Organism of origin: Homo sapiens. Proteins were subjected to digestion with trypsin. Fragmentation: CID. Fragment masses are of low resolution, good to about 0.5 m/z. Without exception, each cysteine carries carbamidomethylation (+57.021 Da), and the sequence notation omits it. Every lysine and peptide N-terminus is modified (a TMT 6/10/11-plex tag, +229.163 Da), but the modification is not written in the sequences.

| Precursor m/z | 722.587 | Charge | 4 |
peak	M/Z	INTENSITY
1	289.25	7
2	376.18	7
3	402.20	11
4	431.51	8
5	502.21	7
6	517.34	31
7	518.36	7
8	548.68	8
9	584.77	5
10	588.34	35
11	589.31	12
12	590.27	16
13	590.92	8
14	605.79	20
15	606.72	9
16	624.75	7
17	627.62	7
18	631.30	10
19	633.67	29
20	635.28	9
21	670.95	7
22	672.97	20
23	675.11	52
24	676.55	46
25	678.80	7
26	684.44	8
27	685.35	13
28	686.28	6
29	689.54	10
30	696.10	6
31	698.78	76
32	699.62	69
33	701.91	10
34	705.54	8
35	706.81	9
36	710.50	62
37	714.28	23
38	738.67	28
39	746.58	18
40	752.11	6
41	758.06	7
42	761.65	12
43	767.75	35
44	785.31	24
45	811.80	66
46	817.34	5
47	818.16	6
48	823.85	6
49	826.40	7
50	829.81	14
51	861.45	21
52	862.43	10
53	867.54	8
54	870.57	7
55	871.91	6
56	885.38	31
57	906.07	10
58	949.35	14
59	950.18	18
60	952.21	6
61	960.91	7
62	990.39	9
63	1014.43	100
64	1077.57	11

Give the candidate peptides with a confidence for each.
ANHGPGMAMNWPQFEEWSADLNR, 99%

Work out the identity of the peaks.
ion	m/z
y2	289.25
y3	402.20
y4	517.34
y5	588.34
y6	675.11
y7	861.45
y8	990.39
y12(2+)	746.58
b10(2+)	605.79
b11(2+)	698.78
b13(2+)	811.80
b14(2+)	885.38
b15(2+)	949.35
b16(2+)	1014.43
y4 13C	518.36
y5 13C	589.31
y7 13C	862.43